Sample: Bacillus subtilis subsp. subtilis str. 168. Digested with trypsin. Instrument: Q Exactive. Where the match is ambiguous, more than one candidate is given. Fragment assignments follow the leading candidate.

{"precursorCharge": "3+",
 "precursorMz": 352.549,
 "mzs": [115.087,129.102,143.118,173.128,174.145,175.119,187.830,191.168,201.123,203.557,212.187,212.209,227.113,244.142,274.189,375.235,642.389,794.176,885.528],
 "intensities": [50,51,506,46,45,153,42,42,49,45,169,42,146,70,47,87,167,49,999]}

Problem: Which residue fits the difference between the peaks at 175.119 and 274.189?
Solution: Between the peaks lies a gap of 99.070, matching valine (V), for which the residue mass is 99.068.

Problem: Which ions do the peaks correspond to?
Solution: 175.119 is y1; 274.189 is y2; 375.235 is y3; 642.389 is y6; 885.528 is y8; 143.118 is a2; 173.128 is LS-CO internal; 201.123 is LS internal; 244.142 is SR internal

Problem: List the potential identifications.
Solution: GLSRPAVTVR (prob. 99%)

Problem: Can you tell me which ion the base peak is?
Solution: The m/z 885.528 peak is y8, meaning the last 8 residues (SRPAVTVR), charge 1+.

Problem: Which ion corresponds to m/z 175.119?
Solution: The m/z 175.119 peak is y1, meaning the last residue (R), charge 1+.

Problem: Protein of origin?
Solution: Oligopeptide transport system permease protein OppB (oppB, P24138), residues 211 to 220.